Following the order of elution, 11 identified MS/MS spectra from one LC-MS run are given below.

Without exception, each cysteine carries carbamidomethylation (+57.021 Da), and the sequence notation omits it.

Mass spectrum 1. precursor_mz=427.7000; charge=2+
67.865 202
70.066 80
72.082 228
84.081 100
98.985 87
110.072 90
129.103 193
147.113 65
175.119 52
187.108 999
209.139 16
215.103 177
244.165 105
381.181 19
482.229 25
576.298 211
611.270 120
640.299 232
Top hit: DVSATSM[Oxidation]K, secure, 99%
Formula: C33H59N9O15S
Monoisotopic mass: 853.3851 Da
Bond coverage: 4 of 7
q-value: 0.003
Protein: Flagellin (fliC, Q88ES5)
Residues: 163-170
Residues whose order the peaks leave open: D1-V2, S3-A4, S6-M7
Fragment annotation: a2 187.11 | y6 640.30 | immonium V 72.08 | y6-CH4SO 576.30 | y1-H2O 129.10 | b2 215.10 | immonium K-NH3 84.08 | y1 147.11 | y4 482.23 | y3 381.18

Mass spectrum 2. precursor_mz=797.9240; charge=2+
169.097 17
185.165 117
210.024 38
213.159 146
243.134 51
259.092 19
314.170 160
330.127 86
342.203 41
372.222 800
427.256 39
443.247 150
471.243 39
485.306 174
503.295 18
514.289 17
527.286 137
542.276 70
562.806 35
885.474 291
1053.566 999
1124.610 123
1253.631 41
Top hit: VLEEAPAPGIDEKAR, probable, 90%
Formula: C69H115N19O24
Monoisotopic mass: 1593.8362 Da
Bond coverage: 6 of 14
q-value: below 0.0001
Protein: Biotin carboxylase (accC, Q88QD6)
Residues: 242-256
Residues whose order the peaks leave open: V1-L2, P6-A7, P8-D11, E12-R15
Fragment annotation: y10 1053.57 | y8 885.47 | y8++ 443.25 | b2 213.16 | y10++ 527.29 | y11 1124.61 | a2 185.17 | internal-EEA 330.13 | b5 542.28 | internal-LE 243.13 | y12 1253.63 | b3 342.20 | b4 471.24 | y11++ 562.81 | internal-EE 259.09 | y4 503.30 | internal-AP 169.10 | a5 514.29

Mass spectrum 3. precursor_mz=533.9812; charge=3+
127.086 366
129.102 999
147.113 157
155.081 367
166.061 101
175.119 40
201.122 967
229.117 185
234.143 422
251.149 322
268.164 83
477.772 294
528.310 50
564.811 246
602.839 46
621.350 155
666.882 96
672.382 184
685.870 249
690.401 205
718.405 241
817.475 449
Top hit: GPLKLSADKTELISK, probable, 90%
Formula: C71H126N18O23
Monoisotopic mass: 1598.9243 Da
Bond coverage: 6 of 14
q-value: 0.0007
Protein: UPF0434 protein PP_1901 (PP_1901, Q88LM8)
Residues: 16-30
Residues whose order the peaks leave open: G1-P2, L5-K9, T10-I13
Fragment annotation: y1-H2O 129.10 | y2 234.14 | b2 155.08 | a2 127.09 | b14-H2O++ 718.41 | y6 690.40 | y1 147.11 | y12++ 666.88 | b3 268.16 | precursor-NH3+++ 528.31 | y11++ 602.84

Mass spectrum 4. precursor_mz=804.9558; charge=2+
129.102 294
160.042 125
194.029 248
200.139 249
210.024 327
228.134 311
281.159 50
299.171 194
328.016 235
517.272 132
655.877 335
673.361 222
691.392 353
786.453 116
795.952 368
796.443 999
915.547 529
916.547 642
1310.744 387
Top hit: QVAPADKIIGVAQGNK, probable, 90%
Formula: C70H121N21O22
Monoisotopic mass: 1607.8995 Da
Bond coverage: 5 of 15
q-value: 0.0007
Protein: Tail-specific protease prc (prc, Q88M55)
Residues: 288-303
Residues whose order the peaks leave open: Q1-V2, P4-I8, G10-V11, A12-K16
Fragment annotation: precursor-NH3++ 796.44 | y13 1310.74 | precursor-H2O++ 795.95 | y14++ 691.39 | y13++ 655.88 | b2 228.13 | y1-H2O 129.10 | a2 200.14 | y7 673.36 | b3 299.17 | y5 517.27 | y8 786.45 | b3-H2O 281.16

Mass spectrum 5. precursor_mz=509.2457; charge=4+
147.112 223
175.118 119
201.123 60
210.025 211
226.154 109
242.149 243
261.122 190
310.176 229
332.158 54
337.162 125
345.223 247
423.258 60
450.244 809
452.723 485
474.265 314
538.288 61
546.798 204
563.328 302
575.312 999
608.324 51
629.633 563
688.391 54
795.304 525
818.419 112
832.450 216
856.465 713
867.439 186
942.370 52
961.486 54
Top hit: FGYRCEEPKDLTDLYK, probable, 90%
Formula: C91H136N22O29S
Monoisotopic mass: 2032.9564 Da
Bond coverage: 7 of 15
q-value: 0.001
Protein: Glutamyl-tRNA(Gln) amidotransferase subunit A (gatA, Q88PB9)
Residues: 326-341
Residues whose order the peaks leave open: G2-E7, P8-K9, D10-T12
Fragment annotation: y15+++ 629.63 | y2 310.18 | y1 147.11 | y9++ 546.80 | y7 867.44 | y4 538.29 | y3 423.26 | b7 942.37

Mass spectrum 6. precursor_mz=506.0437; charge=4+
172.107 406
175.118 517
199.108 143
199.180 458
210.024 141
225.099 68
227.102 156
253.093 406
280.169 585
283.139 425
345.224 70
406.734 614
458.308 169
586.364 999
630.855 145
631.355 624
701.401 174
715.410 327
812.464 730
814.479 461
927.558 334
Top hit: LIAKPGYALPGQPEGALIGR, probable, 90%
Formula: C93H153N25O25
Monoisotopic mass: 2020.1469 Da
Bond coverage: 8 of 19
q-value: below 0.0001
Protein: Dehydrogenase subunit (PP_1661, Q88MB3)
Residues: 677-696
Residues whose order the peaks leave open: L1-A8, P10-Q12, G15-A16, I18-G19
Fragment annotation: y6 586.36 | y8 812.46 | y13-NH3++ 631.36 | y8++ 406.73 | y1 175.12 | b8 814.48 | a2 199.18 | internal-PGQ 283.14 | b9 927.56 | y7 715.41 | y4 458.31 | internal-PE 227.10 | y13-H2O++ 630.86 | internal-PE-CO 199.11 | y3 345.22

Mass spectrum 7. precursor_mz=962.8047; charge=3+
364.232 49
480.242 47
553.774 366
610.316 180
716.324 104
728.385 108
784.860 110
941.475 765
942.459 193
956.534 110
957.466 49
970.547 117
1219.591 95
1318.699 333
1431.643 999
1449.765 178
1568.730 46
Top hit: M[Oxidation]RHYEIIFLVHPDQSEQVGGMVER, probable, 90%
Formula: C126H196N36O38S2
Monoisotopic mass: 2885.3953 Da
Bond coverage: 6 of 23
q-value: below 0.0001
Protein: Small ribosomal subunit protein bS6 (rpsF, Q88DE8)
Residues: 1-24
Residues whose order the peaks leave open: M1-I7, P12-D13, Q14-R24
Fragment annotation: y13 1431.64 | b7-H2O 941.48 | b8++ 553.77 | b10 1318.70 | b7-NH3 942.46 | b9++ 610.32 | y14++ 784.86 | b11++ 728.39 | y13++ 716.32 | y11 1219.59 | b7++ 480.24 | y14 1568.73

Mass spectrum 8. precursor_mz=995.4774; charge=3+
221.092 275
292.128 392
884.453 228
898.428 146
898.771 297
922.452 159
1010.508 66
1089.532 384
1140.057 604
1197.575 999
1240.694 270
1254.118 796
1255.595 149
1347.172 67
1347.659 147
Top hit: GYAWLDTGTHDSLLEASQYIATMERR, probable, 90%
Formula: C130H198N36O43S
Monoisotopic mass: 2983.4134 Da
Bond coverage: 8 of 25
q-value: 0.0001
Protein: Glucose-1-phosphate thymidylyltransferase (rfbA, Q88LZ3)
Residues: 220-245
Residues whose order the peaks leave open: G1-Y2, L5-D6, G8-T9, H10-D11, S12-T22, M23-R26
Fragment annotation: b22++ 1197.58 | y22++ 1254.12 | y20++ 1140.06 | b3 292.13 | y19++ 1089.53 | b2 221.09 | y15++ 884.45 | y23++ 1347.17 | y17++ 1010.51

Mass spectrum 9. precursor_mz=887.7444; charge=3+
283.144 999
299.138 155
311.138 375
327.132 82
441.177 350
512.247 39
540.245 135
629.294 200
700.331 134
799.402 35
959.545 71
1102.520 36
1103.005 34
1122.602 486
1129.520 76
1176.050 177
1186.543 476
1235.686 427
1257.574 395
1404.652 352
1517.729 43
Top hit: YFFDASDVAQLFAGGGTDVASETRH, probable, 85% / YFFDASDVAQLFAGGGTDLASDTRH, outside chance, 5%
Different peptides fit this precursor.
Formula: C118H169N31O40
Monoisotopic mass: 2660.2143 Da
Bond coverage: 10 of 24
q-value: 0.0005
Protein: 33 kDa chaperonin (hslO, Q88R81)
Residues: 275-299
Residues whose order the peaks leave open: Y1-F2, D4-Q10, G15-D18, S21-H25
Fragment annotation (top candidate): a2 283.14 | y12 1186.54 | b11 1257.57 | b2 311.14 | b12 1404.65 | y5 629.29 | y23++ 1176.05 | y6 700.33 | y11 1129.52 | y15 1517.73 | y22++ 1102.52 | y7 799.40
Likely interfering peptide: YYNVIYDIIEDVKK (2+, m/z 887.97): b2 327.13 | b3 441.18 | b4 540.25 | y9 1122.60 | y10 1235.69

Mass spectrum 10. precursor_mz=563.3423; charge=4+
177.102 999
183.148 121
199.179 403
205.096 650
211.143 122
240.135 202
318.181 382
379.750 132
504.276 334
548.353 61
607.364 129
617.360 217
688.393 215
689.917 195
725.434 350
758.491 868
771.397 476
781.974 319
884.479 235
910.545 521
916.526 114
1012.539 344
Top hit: GFLIGSIIAHQLNKPLILFR, probable, 90%
Formula: C108H176N28O24
Monoisotopic mass: 2249.3412 Da
Bond coverage: 8 of 19
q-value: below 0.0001
Protein: Adenine phosphoribosyltransferase (apt, Q88F33)
Residues: 64-83
Residues whose order the peaks leave open: G1-F2, G5-I7, H10-K14, P15-L16, I17-R20
Fragment annotation: a2 177.10 | y6 758.49 | b2 205.10 | y16++ 910.55 | b3 318.18 | y12++ 725.43 | y13++ 781.97 | b12-NH3++ 617.36 | b7 688.39 | y11++ 689.92 | y6++ 379.75 | y16+++ 607.36 | internal-PL 211.14 | internal-PL-CO 183.15 | y4 548.35

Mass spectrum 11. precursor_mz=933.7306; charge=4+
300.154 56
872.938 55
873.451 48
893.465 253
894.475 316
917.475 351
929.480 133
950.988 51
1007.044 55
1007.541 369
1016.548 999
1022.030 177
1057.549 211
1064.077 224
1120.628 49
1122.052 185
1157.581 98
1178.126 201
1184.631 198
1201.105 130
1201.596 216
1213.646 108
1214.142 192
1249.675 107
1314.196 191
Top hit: LAAHPQIGEVPAFSAEANALLDSLATDFKLEHAER, probable, 90%
Formula: C166H259N45O53
Monoisotopic mass: 3730.8955 Da
Bond coverage: 10 of 34
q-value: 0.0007
Protein: Adenylosuccinate lyase (purB, Q88FR7)
Residues: 47-81
Residues whose order the peaks leave open: L1-E9, P11-A12, N18-A19, L21-R35
Fragment annotation: b10 1016.55 | b9 917.48 | y19++ 1057.55 | b12 1184.63 | y20++ 1122.05 | y18++ 1022.03 | y16++ 929.48 | y22++ 1201.11 | y21++ 1157.58 | internal-IGE 300.15 | y15++ 872.94

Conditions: The analysed material came from Pseudomonas putida KT2440. Sample details: strain: PaW85 (KT2440 isogenic); material: whole cells; genotype: rluA deletion; medium: M9 glucose + casamino acids; time: mid-log phase. The protease here was trypsin. Instrument | LTQ Orbitrap XL.